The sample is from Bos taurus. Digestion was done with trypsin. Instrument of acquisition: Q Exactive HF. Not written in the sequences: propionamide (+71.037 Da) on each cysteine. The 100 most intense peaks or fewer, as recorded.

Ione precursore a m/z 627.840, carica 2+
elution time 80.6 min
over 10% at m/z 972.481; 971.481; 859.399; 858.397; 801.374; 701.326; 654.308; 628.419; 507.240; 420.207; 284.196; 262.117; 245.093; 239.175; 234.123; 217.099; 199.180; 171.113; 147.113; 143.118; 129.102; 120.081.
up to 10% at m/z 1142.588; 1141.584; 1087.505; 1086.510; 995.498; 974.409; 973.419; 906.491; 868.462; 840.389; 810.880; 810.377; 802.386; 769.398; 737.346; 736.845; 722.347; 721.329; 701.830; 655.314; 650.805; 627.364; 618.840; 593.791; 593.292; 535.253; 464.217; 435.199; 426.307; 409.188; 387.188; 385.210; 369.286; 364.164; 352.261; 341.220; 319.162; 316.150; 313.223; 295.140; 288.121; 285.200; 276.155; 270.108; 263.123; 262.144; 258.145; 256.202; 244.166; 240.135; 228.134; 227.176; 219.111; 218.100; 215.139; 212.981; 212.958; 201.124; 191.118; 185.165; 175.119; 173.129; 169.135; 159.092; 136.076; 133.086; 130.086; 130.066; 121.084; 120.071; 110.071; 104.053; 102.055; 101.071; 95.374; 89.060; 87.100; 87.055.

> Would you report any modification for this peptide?
None to report.

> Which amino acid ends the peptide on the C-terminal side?
Lysine (K).

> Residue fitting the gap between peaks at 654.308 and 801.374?
The residue matching the gap of 147.066 is phenylalanine (F), residue mass 147.068.

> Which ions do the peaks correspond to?
ion	m/z
y1	147.113
y3	319.162
y4	420.207
y5	507.240
y6	654.308
y7	801.374
y8	858.397
y9	971.481
y11	1141.584
b2	171.113
b3	284.196
y1-H2O	129.102
y1-NH3	130.086
y8-H2O	840.389
a2	143.118
a3	256.202
int. LL-CO	199.180
int. LL	227.176
int. GLLG	341.220
Imm-F	120.081
Imm-F isotope	121.084
b3 isotope	285.200
y6 isotope	655.314
y8 isotope	859.399
y9 isotope	972.481
y11 isotope	1142.588

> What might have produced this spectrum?
LGLLGFFSTGDK
Chance of being right: 0.99
Likely interfering peptide: FNFATDVIDHWAGMEK (3+, m/z 627.63): b2 262.117, y2 276.155, b3 409.188, y4 464.217, y5 535.253, y6 721.329, y8 973.419